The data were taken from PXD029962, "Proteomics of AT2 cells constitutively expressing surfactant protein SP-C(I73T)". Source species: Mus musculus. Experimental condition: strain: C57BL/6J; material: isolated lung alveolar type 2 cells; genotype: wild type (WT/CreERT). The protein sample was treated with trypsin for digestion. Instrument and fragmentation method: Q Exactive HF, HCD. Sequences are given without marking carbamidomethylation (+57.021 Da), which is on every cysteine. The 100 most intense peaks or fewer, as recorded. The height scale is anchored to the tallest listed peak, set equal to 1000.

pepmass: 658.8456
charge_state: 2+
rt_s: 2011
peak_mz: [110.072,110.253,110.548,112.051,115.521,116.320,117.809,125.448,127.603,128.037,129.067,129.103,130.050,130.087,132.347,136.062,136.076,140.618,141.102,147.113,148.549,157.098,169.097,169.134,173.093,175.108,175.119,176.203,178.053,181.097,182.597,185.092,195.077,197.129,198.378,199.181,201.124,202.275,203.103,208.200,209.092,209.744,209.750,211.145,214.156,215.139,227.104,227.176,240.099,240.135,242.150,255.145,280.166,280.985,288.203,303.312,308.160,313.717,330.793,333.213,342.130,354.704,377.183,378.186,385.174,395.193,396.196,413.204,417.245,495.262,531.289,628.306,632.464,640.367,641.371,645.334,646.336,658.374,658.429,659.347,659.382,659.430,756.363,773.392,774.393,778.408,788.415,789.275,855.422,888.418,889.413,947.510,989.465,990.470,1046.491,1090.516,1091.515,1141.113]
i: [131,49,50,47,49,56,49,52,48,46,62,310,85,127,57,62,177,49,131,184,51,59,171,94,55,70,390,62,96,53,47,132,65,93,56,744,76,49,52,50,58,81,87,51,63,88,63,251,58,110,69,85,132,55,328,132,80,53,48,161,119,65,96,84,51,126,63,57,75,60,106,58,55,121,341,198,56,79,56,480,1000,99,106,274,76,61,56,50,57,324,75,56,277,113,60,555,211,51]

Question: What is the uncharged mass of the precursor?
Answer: Take the m/z, subtract 1.00728, multiply what remains by 2, and you get 1315.677 Da.

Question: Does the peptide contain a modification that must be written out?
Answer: Nope.

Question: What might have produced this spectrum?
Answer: LLTTDQNNEIR (firm, 99%)

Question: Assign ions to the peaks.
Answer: 175.12: y1; 199.18: a2; 227.18: b2; 288.20: y2; 417.25: y3; 531.29: y4; 628.31: y5-NH3; 645.33: y5; 646.34: y5+i; 756.36: y6-NH3; 773.39: y6; 774.39: y6+i; 888.42: y7; 889.41: y7+i; 989.47: y8; 990.47: y8+i; 1090.52: y9; 1091.52: y9+i